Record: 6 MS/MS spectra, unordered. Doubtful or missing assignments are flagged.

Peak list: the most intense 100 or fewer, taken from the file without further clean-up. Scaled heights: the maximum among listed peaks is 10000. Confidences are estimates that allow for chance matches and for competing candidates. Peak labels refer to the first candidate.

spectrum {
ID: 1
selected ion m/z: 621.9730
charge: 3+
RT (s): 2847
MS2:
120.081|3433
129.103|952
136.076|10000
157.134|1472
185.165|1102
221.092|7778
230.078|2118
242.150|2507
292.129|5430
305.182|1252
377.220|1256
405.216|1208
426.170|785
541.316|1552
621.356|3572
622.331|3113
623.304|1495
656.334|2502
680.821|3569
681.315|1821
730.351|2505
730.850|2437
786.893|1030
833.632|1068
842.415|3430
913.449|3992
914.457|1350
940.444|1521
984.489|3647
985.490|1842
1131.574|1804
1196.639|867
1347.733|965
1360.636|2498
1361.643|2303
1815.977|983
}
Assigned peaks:
305.182	y3
541.316	y5
656.334	y6
842.415	y7
913.449	y8
984.489	y9
1131.574	y10
1360.636	y12
680.821	y12^2+
730.351	y13^2+
786.893	y14^2+
221.092	b2
292.129	b3
405.216	b4
129.103	y1-18
377.220	a4
230.078	internal N[Deamidated]N
242.150	internal GAL
120.081	F immonium
136.076	Y immonium
730.850	y13^2+ M+1
914.457	y8 M+1
985.490	y9 M+1
1361.643	y12 M+1
Match: YGALVN[Deamidated]NFAAWDHVSAK (confidence 0.55); alternatively YGALVNN[Deamidated]FAAWDHVSAK (confidence 0.40)
Protein match: 5-cytosine rRNA methyltransferase NSUN4 (NSUN4, Q96CB9); Residues: 73-89; Observed mass: 1862.897 Da

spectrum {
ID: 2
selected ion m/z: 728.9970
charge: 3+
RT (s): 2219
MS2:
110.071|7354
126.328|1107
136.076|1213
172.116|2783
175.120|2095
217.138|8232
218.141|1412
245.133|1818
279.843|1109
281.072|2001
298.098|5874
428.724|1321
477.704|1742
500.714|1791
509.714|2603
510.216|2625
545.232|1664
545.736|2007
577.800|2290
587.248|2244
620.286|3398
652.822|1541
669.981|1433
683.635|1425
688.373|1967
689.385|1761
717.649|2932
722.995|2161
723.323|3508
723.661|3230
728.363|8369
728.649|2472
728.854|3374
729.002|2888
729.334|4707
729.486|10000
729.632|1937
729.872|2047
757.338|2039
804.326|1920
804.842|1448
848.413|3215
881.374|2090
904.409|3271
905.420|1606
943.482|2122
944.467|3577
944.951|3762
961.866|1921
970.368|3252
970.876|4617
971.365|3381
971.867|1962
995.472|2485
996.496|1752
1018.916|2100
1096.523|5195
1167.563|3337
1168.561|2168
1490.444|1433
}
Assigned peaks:
688.373	y6
848.413	y7
995.472	y8
1096.523	y9
1167.563	y10
652.822	y11^2+
298.098	b2
881.374	b7
509.714	b8^2+
545.232	b9^2+
500.714	b8-18^2+
722.995	prec-18^3+
723.323	prec-17^3+
729.002	prec^3+
110.071	H immonium
136.076	Y immonium
510.216	b8^2+ M+1
545.736	b9^2+ M+1
723.661	prec-17^3+ M+1
729.334	prec^3+ M+1
1168.561	y10 M+1
Match: C[Carbamidomethyl]HTFTFSHATFC[Carbamidomethyl]GPVRPY (confidence 0.90)
Bond coverage: 7 of 17; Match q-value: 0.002; Protein match: Zinc finger protein RFP (TRIM27, P14373); Residues: 456-473; Observed mass: 2183.969 Da; Order not fixed by the main ion series: C1-H2, T3-S7, G13-Y18

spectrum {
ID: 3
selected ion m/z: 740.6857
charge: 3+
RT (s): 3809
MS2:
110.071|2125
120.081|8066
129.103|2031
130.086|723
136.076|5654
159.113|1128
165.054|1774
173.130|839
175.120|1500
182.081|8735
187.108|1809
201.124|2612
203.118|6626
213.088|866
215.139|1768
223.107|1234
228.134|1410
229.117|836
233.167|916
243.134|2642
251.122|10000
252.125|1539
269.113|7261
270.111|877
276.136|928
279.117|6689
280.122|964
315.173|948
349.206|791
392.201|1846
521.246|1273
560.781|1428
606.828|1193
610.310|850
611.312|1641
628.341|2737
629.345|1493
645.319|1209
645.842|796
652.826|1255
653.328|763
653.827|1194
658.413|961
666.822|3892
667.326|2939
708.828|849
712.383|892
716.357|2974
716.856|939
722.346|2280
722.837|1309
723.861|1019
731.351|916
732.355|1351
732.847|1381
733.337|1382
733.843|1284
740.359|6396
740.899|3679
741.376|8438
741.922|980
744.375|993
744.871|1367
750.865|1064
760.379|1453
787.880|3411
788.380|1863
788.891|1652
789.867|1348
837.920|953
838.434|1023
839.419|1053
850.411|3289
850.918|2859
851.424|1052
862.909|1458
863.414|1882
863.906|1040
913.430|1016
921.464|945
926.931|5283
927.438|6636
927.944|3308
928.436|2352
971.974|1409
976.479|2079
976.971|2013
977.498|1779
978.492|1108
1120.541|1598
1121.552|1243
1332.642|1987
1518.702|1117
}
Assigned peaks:
182.081	y1
269.113	y2
744.375	y12^2+
850.411	y14^2+
279.117	b2
392.201	b3
521.246	b4
733.337	b6
732.847	b12^2+
862.909	b14^2+
926.931	b15^2+
976.479	b16^2+
251.122	a2
159.113	internal VS-28
187.108	internal VS
201.124	internal DI-28
213.088	internal PD
215.139	internal LE-28
228.134	internal QV
229.117	internal DI
243.134	internal LE
276.136	internal FQ
110.071	H immonium
120.081	F immonium
136.076	Y immonium
252.125	a2 M+1
280.122	b2 M+1
744.871	y12^2+ M+1
850.918	y14^2+ M+1
851.424	y14^2+ M+2
863.414	b14^2+ M+1
927.438	b15^2+ M+1
927.944	b15^2+ M+2
Match: FMLEPDPEHRPDIFQVSY (confidence 0.90)
Bond coverage: 9 of 17; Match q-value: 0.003; Protein match: BMP-2-inducible protein kinase (BMP2K, Q9NSY1); Residues: 296-313; Observed mass: 2219.035 Da; Order not fixed by the main ion series: F1-M2, P5-D6, P7-D12, I13-F14

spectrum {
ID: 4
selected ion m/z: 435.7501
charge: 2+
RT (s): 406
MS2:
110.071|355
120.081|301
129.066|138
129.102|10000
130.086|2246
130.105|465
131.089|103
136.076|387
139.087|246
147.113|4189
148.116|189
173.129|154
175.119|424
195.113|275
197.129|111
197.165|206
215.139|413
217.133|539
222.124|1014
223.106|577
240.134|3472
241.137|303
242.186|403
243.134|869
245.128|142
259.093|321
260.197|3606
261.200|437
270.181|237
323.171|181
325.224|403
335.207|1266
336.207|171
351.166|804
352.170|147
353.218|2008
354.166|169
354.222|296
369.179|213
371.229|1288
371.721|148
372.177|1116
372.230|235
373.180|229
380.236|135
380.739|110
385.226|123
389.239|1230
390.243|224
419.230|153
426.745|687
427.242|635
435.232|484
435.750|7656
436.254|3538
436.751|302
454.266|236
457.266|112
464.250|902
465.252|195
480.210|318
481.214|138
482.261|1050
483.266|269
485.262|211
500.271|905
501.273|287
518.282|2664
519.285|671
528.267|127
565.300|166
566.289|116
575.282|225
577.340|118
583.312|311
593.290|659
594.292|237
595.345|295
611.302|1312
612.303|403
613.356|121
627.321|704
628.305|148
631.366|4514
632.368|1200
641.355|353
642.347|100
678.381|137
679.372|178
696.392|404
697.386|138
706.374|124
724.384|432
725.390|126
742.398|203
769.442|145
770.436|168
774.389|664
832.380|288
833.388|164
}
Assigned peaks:
147.113	y1
260.197	y2
389.239	y3
518.282	y4
631.366	y5
742.398	y6
240.134	b2
353.218	b3
482.261	b4
611.302	b5
724.384	b6
129.102	y1-18
130.086	y1-17
242.186	y2-18
371.229	y3-18
500.271	y4-18
613.356	y5-18
222.124	b2-18
223.106	b2-17
335.207	b3-18
464.250	b4-18
593.290	b5-18
706.374	b6-18
325.224	a3
454.266	a4
583.312	a5
696.392	a6
426.745	prec-18^2+
435.750	prec^2+
215.139	internal IE-28
243.134	internal IE
259.093	internal EE
354.166	internal E[Dehydrated]IE
372.177	internal IEE
485.262	internal IEEL
130.105	y1-18 M+1
131.089	y1-17 M+1
148.116	y1 M+1
241.137	b2 M+1
261.200	y2 M+1
354.222	b3 M+1
372.230	y3-18 M+1
373.180	internal IEE M+1
390.243	y3 M+1
427.242	prec-18^2+ M+1
436.254	prec^2+ M+1
465.252	b4-18 M+1
483.266	b4 M+1
501.273	y4-18 M+1
519.285	y4 M+1
594.292	b5-18 M+1
612.303	b5 M+1
632.368	y5 M+1
725.390	b6 M+1
Match: KE[Dehydrated]IEELK (confidence 0.85)
Bond coverage: 6 of 6; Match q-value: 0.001; Observed mass: 869.486 Da; Order not fixed by the main ion series: none

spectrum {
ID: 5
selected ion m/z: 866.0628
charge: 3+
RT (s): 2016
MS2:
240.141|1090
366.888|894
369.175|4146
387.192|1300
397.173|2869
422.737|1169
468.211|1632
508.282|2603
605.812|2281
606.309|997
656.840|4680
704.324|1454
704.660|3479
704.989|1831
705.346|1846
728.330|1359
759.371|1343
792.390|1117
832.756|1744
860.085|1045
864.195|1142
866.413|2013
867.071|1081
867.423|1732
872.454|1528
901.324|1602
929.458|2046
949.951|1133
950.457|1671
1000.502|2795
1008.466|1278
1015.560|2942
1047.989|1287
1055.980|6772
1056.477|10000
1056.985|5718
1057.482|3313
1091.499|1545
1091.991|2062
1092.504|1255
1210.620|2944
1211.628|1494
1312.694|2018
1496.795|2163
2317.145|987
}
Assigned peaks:
705.346	y6
792.390	y7
929.458	y8
1210.620	y11
605.812	y11^2+
949.951	y18^2+
1055.980	y20^2+
1091.499	y21^2+
397.173	b4-18
468.211	b5-18
606.309	y11^2+ M+1
950.457	y18^2+ M+1
1056.477	y20^2+ M+1
1056.985	y20^2+ M+2
1057.482	y20^2+ M+3
1091.991	y21^2+ M+1
1211.628	y11 M+1
Match: EN[Deamidated]GLAPDGASC[Carbamidomethyl]QGQPALHSENPFAK (confidence 0.90)
Bond coverage: 7 of 24; Protein match: Ubiquitin carboxyl-terminal hydrolase 42 (USP42, Q9H9J4); Residues: 671-695; Observed mass: 2595.167 Da; Order not fixed by the main ion series: E1-L4, P6-D7, G8-Q14, P15-L17, E20-K25

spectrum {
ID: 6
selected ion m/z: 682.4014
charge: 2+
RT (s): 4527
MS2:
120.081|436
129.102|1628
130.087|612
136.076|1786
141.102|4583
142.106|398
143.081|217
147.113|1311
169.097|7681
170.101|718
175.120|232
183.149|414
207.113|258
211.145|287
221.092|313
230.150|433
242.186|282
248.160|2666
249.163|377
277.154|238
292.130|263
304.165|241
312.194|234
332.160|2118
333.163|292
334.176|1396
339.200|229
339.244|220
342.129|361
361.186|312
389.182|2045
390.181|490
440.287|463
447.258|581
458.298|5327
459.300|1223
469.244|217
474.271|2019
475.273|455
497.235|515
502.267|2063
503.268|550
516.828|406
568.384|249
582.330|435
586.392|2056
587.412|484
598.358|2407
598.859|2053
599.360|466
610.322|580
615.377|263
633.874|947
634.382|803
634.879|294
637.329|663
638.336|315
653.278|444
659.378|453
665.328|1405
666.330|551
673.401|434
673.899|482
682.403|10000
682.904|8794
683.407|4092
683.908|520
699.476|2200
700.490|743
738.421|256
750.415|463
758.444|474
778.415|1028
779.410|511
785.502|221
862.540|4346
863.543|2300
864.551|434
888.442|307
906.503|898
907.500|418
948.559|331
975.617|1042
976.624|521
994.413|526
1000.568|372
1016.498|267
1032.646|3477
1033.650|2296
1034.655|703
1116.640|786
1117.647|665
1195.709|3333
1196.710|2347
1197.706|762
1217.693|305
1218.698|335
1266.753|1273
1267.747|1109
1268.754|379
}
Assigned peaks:
147.113	y1
248.160	y2
458.298	y4
586.392	y5
699.476	y6
862.540	y7
975.617	y8
1032.646	y9
516.828	y9^2+
1195.709	y10
598.358	y10^2+
1266.753	y11
633.874	y11^2+
169.097	b2
332.160	b3
389.182	b4
502.267	b5
665.328	b6
778.415	b7
906.503	b8
1116.640	b10
1217.693	b11
129.102	y1-18
130.087	y1-17
230.150	y2-18
440.287	y4-18
568.384	y5-18
141.102	a2
304.165	a3
361.186	a4
474.271	a5
750.415	a7
673.401	prec-18^2+
682.403	prec^2+
183.149	internal PI-28
211.145	internal PI
221.092	internal YG
242.186	internal LK
277.154	internal LY
292.130	internal AYG
312.194	internal PIT
334.176	internal YGL
447.258	internal GLYL
136.076	Y immonium
142.106	a2 M+1
170.101	b2 M+1
249.163	y2 M+1
333.163	b3 M+1
390.181	b4 M+1
459.300	y4 M+1
475.273	a5 M+1
503.268	b5 M+1
598.859	y10^2+ M+1
599.360	y10^2+ M+2
666.330	b6 M+1
673.899	prec-18^2+ M+1
682.904	prec^2+ M+1
683.407	prec^2+ M+2
683.908	prec^2+ M+3
863.543	y7 M+1
864.551	y7 M+2
907.500	b8 M+1
976.624	y8 M+1
1033.650	y9 M+1
1034.655	y9 M+2
1117.647	b10 M+1
1196.710	y10 M+1
1197.706	y10 M+2
1218.698	b11 M+1
1267.747	y11 M+1
1268.754	y11 M+2
Match: PAYGLYLKPITK (confidence 0.99)
Bond coverage: 10 of 11; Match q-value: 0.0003; Protein match: A-kinase anchor protein 17A (AKAP17A, Q02040); Residues: 18-29; Observed mass: 1362.788 Da; Order not fixed by the main ion series: P9-I10

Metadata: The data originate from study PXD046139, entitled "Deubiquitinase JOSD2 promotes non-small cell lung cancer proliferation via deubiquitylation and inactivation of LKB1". Species sampled: Homo sapiens. Proteins were cut into peptides with trypsin. Fragmentation was carried out by HCD, with Q Exactive Plus as the instrument.